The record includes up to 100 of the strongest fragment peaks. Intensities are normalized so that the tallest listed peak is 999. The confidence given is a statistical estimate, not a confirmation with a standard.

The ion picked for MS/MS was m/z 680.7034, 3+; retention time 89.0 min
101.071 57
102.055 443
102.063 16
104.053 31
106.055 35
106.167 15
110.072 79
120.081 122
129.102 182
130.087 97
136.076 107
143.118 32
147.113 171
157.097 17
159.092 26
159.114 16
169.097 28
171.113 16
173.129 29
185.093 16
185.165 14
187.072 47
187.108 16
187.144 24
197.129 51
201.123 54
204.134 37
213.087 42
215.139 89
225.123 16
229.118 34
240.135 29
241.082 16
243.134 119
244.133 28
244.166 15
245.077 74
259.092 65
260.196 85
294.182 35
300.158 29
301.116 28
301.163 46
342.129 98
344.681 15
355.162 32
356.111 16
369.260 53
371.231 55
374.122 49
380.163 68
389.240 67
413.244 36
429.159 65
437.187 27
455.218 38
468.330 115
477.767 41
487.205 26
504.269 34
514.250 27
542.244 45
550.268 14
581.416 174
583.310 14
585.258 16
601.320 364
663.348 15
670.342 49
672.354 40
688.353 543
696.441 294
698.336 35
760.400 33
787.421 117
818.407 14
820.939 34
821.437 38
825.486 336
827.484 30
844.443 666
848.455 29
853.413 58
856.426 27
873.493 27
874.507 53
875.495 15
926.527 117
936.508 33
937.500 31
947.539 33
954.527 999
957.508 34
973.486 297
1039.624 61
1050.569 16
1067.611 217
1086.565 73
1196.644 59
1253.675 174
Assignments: 147.113 y1; 260.196 y2; 389.240 y3; 504.269 y4; 601.320 y5; 301.163 y5 2+; 688.353 y6; 344.681 y6 2+; 787.421 y7; 844.443 y8; 973.486 y9; 1086.565 y10; 369.260 b3; 468.330 b4; 581.416 b5; 696.441 b6; 825.486 b7; 413.244 b7 2+; 954.527 b8; 477.767 b8 2+; 1067.611 b9; 1196.644 b10; 1253.675 b11; 129.102 y1-H2O; 130.087 y1-NH3; 371.231 y3-H2O; 583.310 y5-H2O; 670.342 y6-H2O; 936.508 b8-H2O; 937.500 b8-NH3; 760.400 b14-NH3 2+; 926.527 a8; 157.097 int. GV; 159.114 int. VS-CO; 169.097 int. VS-H2O; 185.093 int. SP; 187.072 int. EG; 187.108 int. VS; 201.123 int. LD-CO; 213.087 int. PD; 215.139 int. EL-CO; 225.123 int. EL-H2O; 229.118 int. LD; 241.082 int. EE-H2O; 243.134 int. EL; 245.077 int. DE; 259.092 int. EE; 300.158 int. LEG; 342.129 int. PDE; 356.111 int. DEE-H2O; 374.122 int. DEE; 455.218 int. PDEL; 487.205 int. LDEE; 102.055 Imm-E
Possible sequences: {"RLVVLDEELEGVSPDELK": "99%"}
PTMs: none
Theoretical neutral mass: 2039.0787 Da
Matched intensity: 81%
Backbone bonds with an ion: 15 of 17
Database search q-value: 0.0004
Source protein: Glia maturation factor beta (Gmfb, Q9CQI3)
Taxon: Mus musculus
Observed mass: 2039.088 Da
Order not fixed by the main ion series: R1-V3

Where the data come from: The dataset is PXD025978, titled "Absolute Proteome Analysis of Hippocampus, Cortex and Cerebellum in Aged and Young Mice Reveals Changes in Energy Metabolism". Source organism: Mus musculus. The sample: strain: C57BL/10J; extract: SDS lysate, MED FASP LysC and trypsin digest. Protein digestion was performed with trypsin. The peptide ions were fragmented by HCD; the mass spectrometer was Q Exactive HF.